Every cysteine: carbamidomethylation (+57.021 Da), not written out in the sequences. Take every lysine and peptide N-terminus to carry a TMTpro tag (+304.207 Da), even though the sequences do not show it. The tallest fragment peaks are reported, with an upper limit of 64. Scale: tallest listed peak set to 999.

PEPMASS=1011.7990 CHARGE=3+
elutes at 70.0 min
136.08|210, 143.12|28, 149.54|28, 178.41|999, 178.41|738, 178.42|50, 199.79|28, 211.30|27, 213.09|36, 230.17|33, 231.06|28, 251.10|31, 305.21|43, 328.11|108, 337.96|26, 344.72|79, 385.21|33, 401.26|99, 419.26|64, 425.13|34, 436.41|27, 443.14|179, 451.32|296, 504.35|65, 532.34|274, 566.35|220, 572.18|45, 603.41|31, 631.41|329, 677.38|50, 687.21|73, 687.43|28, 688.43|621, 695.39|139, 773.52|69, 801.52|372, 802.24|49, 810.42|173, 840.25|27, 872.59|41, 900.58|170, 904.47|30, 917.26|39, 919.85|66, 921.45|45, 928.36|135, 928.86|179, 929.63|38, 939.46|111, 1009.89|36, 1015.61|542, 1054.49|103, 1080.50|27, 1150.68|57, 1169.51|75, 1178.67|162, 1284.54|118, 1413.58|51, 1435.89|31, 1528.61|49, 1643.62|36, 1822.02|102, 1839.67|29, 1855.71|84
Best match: GGLVGLVDYPDDDEDDDEDEDK
Assignment confidence: very high
Not ruled out: none
Explained intensity: 68%; Backbone bonds with an ion: 19 of 21; Protein: Serine/threonine-protein phosphatase 4 regulatory subunit 3A (PPP4R3A, Q6IN85); Protein's organism: Homo sapiens; Precursor neutral mass: 3032.375 Da; Stretches of unproven order: G1-G2, P10-D11
Ions assigned:
136.08 → imm. Y
213.09 → internal-PD
231.06 → internal-DD
305.21 → whole tag
328.11 → internal-PDD
385.21 → internal-GLVD
419.26 → b2
443.14 → internal-PDDD
451.32 → y1
504.35 → a3
532.34 → b3
566.35 → y2
572.18 → internal-PDDDE
603.41 → a4
631.41 → b4
677.38 → y3-H2O
687.21 → internal-PDDDED
688.43 → b5
695.39 → y3
773.52 → a6
801.52 → b6
810.42 → y4
872.59 → a7
900.58 → b7
919.85 → y13-NH3²⁺
921.45 → y5-H2O
928.36 → y13²⁺
928.86 → y13²⁺ M+1
939.46 → y5
1009.89 → y14²⁺
1015.61 → b8
1054.49 → y6
1150.68 → a9
1169.51 → y7
1178.67 → b9
1284.54 → y8
1413.58 → y9
1528.61 → y10
1643.62 → y11
1855.71 → y13

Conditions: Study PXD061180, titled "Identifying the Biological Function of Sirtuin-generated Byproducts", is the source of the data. The sample originates from Homo sapiens. Conditions of this sample: strain: HCT116; material: cell lysate; extract: soluble fraction after 48-58 °C heat gradient; multiplexed treatments: water control, O-acetyl-ADP-ribose, ADP-ribose, nicotinamide, NAD, AMP (1 mM each). Peptides were produced with trypsin as the protease. Instrument: Orbitrap Fusion Lumos, HCD.